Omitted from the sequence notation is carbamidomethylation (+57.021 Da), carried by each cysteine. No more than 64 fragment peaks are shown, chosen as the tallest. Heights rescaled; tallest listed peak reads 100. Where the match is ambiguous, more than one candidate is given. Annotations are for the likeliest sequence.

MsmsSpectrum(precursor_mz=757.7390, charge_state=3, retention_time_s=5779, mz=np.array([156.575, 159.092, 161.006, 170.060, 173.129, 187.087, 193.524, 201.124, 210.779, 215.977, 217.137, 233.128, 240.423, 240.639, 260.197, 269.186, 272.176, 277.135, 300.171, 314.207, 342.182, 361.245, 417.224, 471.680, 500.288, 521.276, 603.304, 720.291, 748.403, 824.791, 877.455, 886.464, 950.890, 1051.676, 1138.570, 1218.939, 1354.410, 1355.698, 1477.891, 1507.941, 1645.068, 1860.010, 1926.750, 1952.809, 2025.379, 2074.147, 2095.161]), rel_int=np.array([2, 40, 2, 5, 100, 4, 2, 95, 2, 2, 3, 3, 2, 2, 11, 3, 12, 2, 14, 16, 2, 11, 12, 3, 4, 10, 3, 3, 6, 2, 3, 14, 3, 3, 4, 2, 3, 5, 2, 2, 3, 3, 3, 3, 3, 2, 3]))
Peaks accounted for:
mz,ion
159.09,imm(W)
173.13,a(2)
201.12,b(2)
260.20,y(2)
272.18,IW-CO internal
300.17,IW internal
314.21,b(3)
361.25,y(3)
417.22,PYR internal
500.29,b(4)
521.28,y(4)
603.30,WPYR internal
748.40,y(6)
877.46,y(7)-H2O
886.46,y(14)++
1355.70,y(11)
Possible peptides:
1. TVIWPYRPSLYFNLCTLK (confidence 0.90)
Modified residues: only the fixed ones | Precursor mass error: +1.3 ppm | Cleavages seen: 8 of 17 | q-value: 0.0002 | Observed mass: 2270.195 Da | Residues whose order the peaks leave open: T1-V2, P5-R7, P8-F12, N13-L14, L17-K18

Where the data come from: Proteins were proteolysed with trypsin. MS instrument: Q Exactive.